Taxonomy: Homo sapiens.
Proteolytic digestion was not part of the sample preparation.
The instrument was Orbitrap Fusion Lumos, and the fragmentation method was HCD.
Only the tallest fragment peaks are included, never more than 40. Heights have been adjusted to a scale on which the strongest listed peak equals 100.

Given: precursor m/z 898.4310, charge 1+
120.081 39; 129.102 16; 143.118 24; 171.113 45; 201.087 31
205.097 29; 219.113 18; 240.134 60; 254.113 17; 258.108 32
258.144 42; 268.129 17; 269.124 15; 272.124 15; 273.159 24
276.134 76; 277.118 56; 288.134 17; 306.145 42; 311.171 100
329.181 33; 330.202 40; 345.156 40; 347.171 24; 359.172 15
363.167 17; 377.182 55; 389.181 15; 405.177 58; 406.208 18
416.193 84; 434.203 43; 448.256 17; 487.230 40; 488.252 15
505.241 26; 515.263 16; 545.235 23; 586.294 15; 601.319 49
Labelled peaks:
171.113	b2
258.144	b3
329.181	b4
277.118	y2-H2O
405.177	y4-H2O
311.171	b4-H2O
515.263	b6-H2O
586.294	b7-H2O
143.118	a2
258.108	int(GAE)
276.134	int(AFG)
288.134	int(SAF-H2O)
306.145	int(SAF)
347.171	int(AFGA)
363.167	int(SAFG)
120.081	imm F
Sequence: AVSAFGAEF
Confidence in the match: 90%
Lower-ranked matches: none found
Modifications: none | Calculated monoisotopic mass: 897.4232 Da | Mass error: +0.5 ppm | Bond coverage: 3 of 8 | Protein match: Selenoprotein F (SELENOF, O60613) | Protein positions: 28-36 | Neutral mass: 897.424 Da | Residues the ladder does not order: A1-V2, F5-F9